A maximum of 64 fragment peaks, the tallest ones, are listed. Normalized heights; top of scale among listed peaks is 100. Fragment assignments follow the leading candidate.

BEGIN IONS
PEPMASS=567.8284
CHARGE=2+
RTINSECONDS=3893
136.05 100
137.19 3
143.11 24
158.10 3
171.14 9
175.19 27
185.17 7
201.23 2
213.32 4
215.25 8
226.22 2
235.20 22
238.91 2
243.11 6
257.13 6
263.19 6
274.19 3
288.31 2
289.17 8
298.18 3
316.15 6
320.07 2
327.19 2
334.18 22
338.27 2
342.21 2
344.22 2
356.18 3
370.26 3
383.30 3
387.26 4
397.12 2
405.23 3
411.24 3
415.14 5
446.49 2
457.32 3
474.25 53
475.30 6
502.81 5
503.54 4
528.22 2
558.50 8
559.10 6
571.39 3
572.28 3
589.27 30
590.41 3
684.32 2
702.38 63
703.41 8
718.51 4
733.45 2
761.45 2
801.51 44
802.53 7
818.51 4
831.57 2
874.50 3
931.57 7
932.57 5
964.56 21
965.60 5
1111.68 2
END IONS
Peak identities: 136.05: Imm-Y, 143.11: a2+, 158.10: y1-NH3+, 171.14: b2+, 175.19: y1+, 257.13: y2-NH3+, 274.19: y2+, 316.15: b3-H2O+, 334.18: b3+, 370.26: y3-NH3+, 387.26: y3+, 405.23: a4+, 457.32: y4-NH3+, 474.25: y4+, 475.30: y4+ isotope, 571.39: y5-H2O+, 572.28: y5-NH3+, 589.27: y5+, 590.41: y5+ isotope, 684.32: y6-H2O+, 702.38: y6+, 703.41: y6+ isotope, 801.51: y7+, 802.53: y7+ isotope, 964.56: y8+, 965.60: y8+ isotope
Likeliest peptide: GLYVIDSIVR, 0.99
PTMs: none; Theoretical neutral mass: 1133.6445 Da; Mass error: -1.9 ppm; Bonds covered: 8 of 9; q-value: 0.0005; Residues whose order the peaks leave open: G1-L2

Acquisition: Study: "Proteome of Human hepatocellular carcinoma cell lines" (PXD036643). Sample species: Homo sapiens. Recorded for this sample: run type: fraction series; strain: HCCLM3; material: cultured cells; health: hepatocellular carcinoma; medium: DMEM with 10% fetal bovine serum; extract: whole-cell lysate tryptic peptides, high-pH reversed-phase fractionated; fraction: 6. Digestion was done with trypsin. Instrument: Q Exactive HF (fragmentation by HCD). Fragments were measured at unit resolution, so match them within 0.5 m/z.